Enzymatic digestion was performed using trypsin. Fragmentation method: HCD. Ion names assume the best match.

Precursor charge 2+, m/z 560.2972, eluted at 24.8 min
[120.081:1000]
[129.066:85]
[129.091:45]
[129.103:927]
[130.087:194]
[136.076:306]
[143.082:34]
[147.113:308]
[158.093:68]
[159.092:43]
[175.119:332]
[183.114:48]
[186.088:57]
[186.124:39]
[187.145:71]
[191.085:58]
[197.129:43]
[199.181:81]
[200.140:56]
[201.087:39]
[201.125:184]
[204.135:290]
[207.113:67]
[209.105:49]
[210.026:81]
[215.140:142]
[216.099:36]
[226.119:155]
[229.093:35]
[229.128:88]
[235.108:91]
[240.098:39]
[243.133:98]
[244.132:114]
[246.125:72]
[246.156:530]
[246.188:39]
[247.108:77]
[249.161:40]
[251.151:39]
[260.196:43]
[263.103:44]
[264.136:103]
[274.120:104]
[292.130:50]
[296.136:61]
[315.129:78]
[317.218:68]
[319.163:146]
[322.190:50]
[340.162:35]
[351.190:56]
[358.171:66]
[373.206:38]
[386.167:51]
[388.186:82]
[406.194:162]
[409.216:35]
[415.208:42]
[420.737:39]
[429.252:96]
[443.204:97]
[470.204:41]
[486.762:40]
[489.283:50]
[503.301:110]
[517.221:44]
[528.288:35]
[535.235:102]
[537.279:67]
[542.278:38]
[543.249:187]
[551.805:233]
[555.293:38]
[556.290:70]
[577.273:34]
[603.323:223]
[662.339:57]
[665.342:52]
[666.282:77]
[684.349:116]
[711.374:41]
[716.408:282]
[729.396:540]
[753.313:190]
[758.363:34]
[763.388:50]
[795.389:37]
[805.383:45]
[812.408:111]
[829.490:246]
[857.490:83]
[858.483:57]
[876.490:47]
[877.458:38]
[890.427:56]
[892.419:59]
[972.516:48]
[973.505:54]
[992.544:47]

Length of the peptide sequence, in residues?
A total of 9 residues.

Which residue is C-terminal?
Residue: lysine (K).

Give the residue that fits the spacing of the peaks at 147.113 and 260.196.
A residue mass of 113.084, that of leucine or isoleucine (L/I), matches the observed gap of 113.083.

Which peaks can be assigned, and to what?
147.113 y1+; 260.196 y2+; 317.218 y3+; 503.301 y4+; 729.396 y6+; 857.490 y7+; 429.252 y7++; 972.516 y8+; 486.762 y8++; 263.103 b2+; 129.103 y1-H2O+; 130.087 y1-NH3+; 711.374 y6-H2O+; 420.737 y7-NH3++; 235.108 a2+; 470.204 int. PEWG; 120.081 imm F; 159.092 imm W

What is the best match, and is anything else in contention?
1. FDKPEWGLK, probability 0.99

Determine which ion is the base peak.
Identity of m/z 120.081: imm F - the immonium ion of phenylalanine.

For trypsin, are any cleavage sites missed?
Count: 0.

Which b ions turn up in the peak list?
b2.